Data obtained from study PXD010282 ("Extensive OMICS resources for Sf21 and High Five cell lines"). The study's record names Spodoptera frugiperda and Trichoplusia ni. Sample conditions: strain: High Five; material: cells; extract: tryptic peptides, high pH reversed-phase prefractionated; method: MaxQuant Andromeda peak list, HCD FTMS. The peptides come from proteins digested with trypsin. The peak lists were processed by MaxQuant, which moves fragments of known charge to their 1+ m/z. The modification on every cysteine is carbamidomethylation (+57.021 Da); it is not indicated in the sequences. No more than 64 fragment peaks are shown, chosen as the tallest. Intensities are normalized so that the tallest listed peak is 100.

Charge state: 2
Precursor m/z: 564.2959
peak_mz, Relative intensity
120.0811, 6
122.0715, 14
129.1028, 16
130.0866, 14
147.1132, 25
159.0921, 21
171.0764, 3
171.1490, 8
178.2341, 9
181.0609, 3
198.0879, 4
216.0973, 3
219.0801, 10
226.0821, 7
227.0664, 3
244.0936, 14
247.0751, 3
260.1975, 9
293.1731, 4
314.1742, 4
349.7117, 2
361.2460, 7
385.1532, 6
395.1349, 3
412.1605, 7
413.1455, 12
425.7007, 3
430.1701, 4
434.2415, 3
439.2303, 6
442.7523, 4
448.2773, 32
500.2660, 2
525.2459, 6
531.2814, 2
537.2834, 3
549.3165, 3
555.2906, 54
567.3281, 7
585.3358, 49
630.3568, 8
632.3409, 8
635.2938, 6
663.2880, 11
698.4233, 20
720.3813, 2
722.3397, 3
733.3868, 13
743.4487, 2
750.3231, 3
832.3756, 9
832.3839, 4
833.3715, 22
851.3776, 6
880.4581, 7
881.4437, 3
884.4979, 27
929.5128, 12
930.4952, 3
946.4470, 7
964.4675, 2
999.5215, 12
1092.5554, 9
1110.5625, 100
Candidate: QDWLHSTLK (confidence 0.99)
Modified residues: none; Theoretical neutral mass: 1126.5771 Da; Explained intensity: 57%; Bond coverage: 8 of 8; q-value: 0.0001; Order not shown by the fragments: none
Marked peaks:
y1 147.11
y2 260.20
y3 361.25
y4 448.28
y5 585.34
y5^2+ 293.17
y6 698.42
y6^2+ 349.71
y7 884.50
y7^2+ 442.75
y8 999.52
y8^2+ 500.27
b2 244.09
b3 430.17
y1-18 129.10
y1-17 130.09
y5-18 567.33
y7-17^2+ 434.24
b2-18 226.08
b2-17 227.07
b3-18 412.16
b3-17 413.15
b4-18 525.25
b5-17 663.29
b6-17 750.32
b7-17 851.38
b7-18^2+ 425.70
b8-17 964.47
a2 216.10
precursor-18^2+ 555.29
internal LHST 439.23
imm W 159.09